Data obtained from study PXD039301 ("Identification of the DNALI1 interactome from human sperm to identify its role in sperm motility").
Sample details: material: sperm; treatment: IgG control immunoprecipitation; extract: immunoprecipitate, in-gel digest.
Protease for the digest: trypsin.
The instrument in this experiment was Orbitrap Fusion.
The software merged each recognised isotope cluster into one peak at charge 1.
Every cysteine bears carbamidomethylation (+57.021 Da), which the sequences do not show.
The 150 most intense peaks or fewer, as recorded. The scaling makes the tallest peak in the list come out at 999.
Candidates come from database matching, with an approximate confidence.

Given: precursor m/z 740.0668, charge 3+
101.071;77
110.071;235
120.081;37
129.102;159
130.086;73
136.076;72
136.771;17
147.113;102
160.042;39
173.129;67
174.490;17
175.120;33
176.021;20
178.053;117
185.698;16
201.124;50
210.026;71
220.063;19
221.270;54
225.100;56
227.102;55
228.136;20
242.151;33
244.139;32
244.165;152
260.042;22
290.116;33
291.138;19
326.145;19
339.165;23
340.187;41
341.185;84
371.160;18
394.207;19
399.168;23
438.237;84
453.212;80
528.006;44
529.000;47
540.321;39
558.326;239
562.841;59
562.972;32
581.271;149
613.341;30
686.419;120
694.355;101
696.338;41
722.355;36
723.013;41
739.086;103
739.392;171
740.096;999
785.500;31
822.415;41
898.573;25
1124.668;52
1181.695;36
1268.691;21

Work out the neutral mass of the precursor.
Take the m/z, subtract 1.00728, multiply what remains by 3, and you get 2217.179 Da.

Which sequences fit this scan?
HSEVQLQQSGPELVKPGASVK
Estimated probability: 0.99

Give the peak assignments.
immonium Q 101.071
immonium H 110.071
y1-H2O 129.102
y1-NH3 130.086
y1 147.113
b2 225.100
internal PE 227.102
internal VQ 228.136
internal QL 242.151
b5++ 291.138
a3 326.145
b6-NH3++ 339.165
internal PEL 340.187
internal SGPE 371.160
b4 453.212
y6-H2O 540.321
y6 558.326
y11++ 562.841
b5 581.271
y7 686.419
b6 694.355
y8 785.500
b7 822.415
y9 898.573
y11 1124.668
y12 1181.695

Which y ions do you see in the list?
y1, y6, y7, y8, y9, y11 and y12.